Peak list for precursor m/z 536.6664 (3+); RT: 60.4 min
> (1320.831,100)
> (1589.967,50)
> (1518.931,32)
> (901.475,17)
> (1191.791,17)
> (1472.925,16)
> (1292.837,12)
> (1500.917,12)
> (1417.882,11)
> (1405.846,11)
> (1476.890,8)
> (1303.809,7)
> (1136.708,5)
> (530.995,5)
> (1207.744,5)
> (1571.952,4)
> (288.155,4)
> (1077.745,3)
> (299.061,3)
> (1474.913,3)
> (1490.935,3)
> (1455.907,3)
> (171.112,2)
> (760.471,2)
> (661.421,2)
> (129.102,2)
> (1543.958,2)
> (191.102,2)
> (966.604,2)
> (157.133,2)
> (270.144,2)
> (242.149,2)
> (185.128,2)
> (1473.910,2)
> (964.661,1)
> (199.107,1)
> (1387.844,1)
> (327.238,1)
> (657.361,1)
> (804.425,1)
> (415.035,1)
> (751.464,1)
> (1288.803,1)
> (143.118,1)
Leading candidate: LAGLKILRVINEPTA [0.99]
Modifications: none; Calculated mass: 1606.9770 Da; Precursor mass error: +0.2 ppm; Explained intensity: 64%; Bond coverage: 8 of 14; Protein's organism: Bos taurus; Observed mass: 1606.977 Da; Order not fixed by the main ion series: L1-A2, L4-V9
Peaks accounted for: int. GL-CO = 143.118 | a2 = 157.133 | int. GL = 171.112 | b2 = 185.128 | y2 = 191.102 | int. PT = 199.107 | b3 = 242.149 | y3-H2O = 270.144 | y3 = 288.155 | b9 = 964.661 | b10 = 1077.745 | b11 = 1191.791 | a12 = 1292.837 | b12-NH3 = 1303.809 | b12 = 1320.831 | y13-H2O = 1405.846 | b13 = 1417.882 | y14-H2O = 1476.890 | a14 = 1490.935 | b14-H2O = 1500.917 | b14 = 1518.931

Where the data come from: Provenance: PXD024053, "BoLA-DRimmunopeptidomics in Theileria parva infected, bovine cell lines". In terms of species, the sample is from Bos taurus. Cell lysis, BoLA-I depletion then BoLA-DR immunoaffinity capture (ILA-21), acid elution, RP-HPLC fractionation with odd/even pooling; nanoLC-MS/MS on PepMap C18, HCD top20 on Orbitrap Fusion Lumos or Q Exactive HF-X. No enzymatic digestion preceded the measurement of these peptides.